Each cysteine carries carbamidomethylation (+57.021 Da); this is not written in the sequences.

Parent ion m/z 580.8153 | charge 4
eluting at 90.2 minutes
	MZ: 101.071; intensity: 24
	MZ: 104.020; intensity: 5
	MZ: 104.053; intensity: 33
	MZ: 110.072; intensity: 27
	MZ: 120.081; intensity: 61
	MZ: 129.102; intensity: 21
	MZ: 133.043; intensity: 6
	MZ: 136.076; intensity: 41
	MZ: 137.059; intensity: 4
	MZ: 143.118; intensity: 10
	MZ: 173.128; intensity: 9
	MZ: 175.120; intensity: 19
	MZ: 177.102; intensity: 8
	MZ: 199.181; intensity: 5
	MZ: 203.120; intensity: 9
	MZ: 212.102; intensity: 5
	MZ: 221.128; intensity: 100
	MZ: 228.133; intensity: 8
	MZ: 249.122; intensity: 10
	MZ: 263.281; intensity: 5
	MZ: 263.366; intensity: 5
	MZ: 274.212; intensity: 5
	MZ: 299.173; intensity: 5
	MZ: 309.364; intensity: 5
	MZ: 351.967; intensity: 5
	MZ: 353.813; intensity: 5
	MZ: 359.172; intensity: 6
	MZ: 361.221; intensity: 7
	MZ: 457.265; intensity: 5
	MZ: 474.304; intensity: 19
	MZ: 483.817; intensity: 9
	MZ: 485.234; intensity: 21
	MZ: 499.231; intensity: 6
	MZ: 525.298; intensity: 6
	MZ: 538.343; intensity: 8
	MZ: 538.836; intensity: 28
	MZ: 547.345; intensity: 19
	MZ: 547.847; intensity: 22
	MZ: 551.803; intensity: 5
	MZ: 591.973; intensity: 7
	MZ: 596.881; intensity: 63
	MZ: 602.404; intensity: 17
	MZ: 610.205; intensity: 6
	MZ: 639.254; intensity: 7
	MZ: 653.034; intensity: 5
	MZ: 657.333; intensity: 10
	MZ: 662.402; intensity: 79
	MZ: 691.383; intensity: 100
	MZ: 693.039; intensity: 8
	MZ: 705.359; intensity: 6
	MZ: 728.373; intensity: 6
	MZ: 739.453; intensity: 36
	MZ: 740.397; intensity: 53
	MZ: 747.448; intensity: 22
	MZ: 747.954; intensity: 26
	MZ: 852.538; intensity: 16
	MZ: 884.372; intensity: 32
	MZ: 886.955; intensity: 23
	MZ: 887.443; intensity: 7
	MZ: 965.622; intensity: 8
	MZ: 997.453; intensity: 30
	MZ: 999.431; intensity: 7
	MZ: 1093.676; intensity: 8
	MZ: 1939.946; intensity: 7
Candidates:
  TFDRFCGLMVQLLHKLSVR - 0.99
Modified residues: only the fixed ones | Precursor error: -1.0 ppm | Protein's organism: Homo sapiens | Neutral mass: 2319.232 Da
Interpreted peaks: 221.128 [a2] | 691.383 [y17^3] | 662.402 [y11^2] | 596.881 [y10^2] | 120.081 [immonium F] | 740.397 [y18^3] | 739.453 [y6] | 104.053 [immonium M] | 884.372 [b7] | 997.453 [b8] | 538.836 [y9-NH3^2] | 110.072 [immonium H] | 747.954 [y13^2 13C] | 101.071 [immonium Q] | 547.847 [y9^2 13C] | 747.448 [y13^2] | 547.345 [y9^2] | 474.304 [y4] | 175.120 [y1] | 602.404 [y5] | 852.538 [y7] | 249.122 [b2] | 1093.676 [y9] | 965.622 [y8] | 538.343 [y9-H2O^2] | 228.133 [internal-VQ] | 361.221 [y3] | 359.172 [internal-MVQ] | 499.231 [b8^2] | 133.043 [immonium C(cam)] | 653.034 [y16^3]

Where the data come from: Species of origin: Homo sapiens. Recorded for this sample: extract: K-GG peptide immunoprecipitation; treatment: none. Enzyme used for proteolysis: trypsin. Spectra were acquired by HCD fragmentation.